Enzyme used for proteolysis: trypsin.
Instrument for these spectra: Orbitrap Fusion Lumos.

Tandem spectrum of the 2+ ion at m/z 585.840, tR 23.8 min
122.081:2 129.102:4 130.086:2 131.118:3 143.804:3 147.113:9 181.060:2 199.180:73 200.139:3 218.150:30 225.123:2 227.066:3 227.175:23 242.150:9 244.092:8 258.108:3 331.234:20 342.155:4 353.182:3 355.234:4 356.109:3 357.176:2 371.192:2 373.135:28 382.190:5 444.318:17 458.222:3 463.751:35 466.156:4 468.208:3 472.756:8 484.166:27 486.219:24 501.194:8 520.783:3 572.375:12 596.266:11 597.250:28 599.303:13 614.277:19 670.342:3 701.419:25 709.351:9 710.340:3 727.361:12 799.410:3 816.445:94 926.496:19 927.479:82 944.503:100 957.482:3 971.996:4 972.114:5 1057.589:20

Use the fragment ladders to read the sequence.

Charge 2+ and m/z 585.840 put the neutral mass of the precursor at 1169.665 Da.

With water plus a proton (19.018) as the starting point, the y ladder from the C-terminus reads:
y1 147.113: +128.095 = K
y2 218.150: +71.037 = A
y3 331.234: +113.084 = L/I
y4 444.318: +113.084 = L/I
y5 572.375: +128.057 = Q
y6 701.419: +129.044 = E
y7 816.445: +115.026 = D
y8 944.503: +128.058 = Q
y9 1057.589: +113.086 = L/I
From the last y ion up to MH+: 113.08 = L/I

b fragments, read from the N-terminus, starting with one proton (1.007):
b2 227.175: +226.168 = a mass that would fit L/I + L/I
b3 355.234: +128.059 = Q
b5 599.303: +244.069 = possibly D + E, or M(+15.99) + P
b6 727.361: +128.058 = Q

The spectrum is assigned to LLQDEQLIAK, calculated mass 1169.666 Da. Note that the steps do not separate L from I.

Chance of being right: 0.99
Fragment assignments:
- 129.10: y1-H2O
- 130.09: y1-NH3
- 147.11: y1
- 199.18: a2
- 200.14: y2-H2O
- 218.15: y2
- 227.18: b2
- 242.15: int. LQ
- 244.09: int. QD
- 258.11: int. EQ
- 331.23: y3
- 353.18: int. EQL-H2O
- 355.23: b3
- 357.18: int. LQD
- 371.19: int. EQL
- 373.14: int. QDE
- 444.32: y4
- 463.75: y8-H2O^2
- 472.76: y8^2
- 486.22: int. LQDE
- 501.19: int. QDEQ
- 520.78: y9-NH3^2
- 572.38: y5
- 599.30: b5
- 701.42: y6
- 709.35: b6-H2O
- 710.34: b6-NH3
- 727.36: b6
- 816.45: y7
- 926.50: y8-H2O
- 927.48: y8-NH3
- 944.50: y8
- 1057.59: y9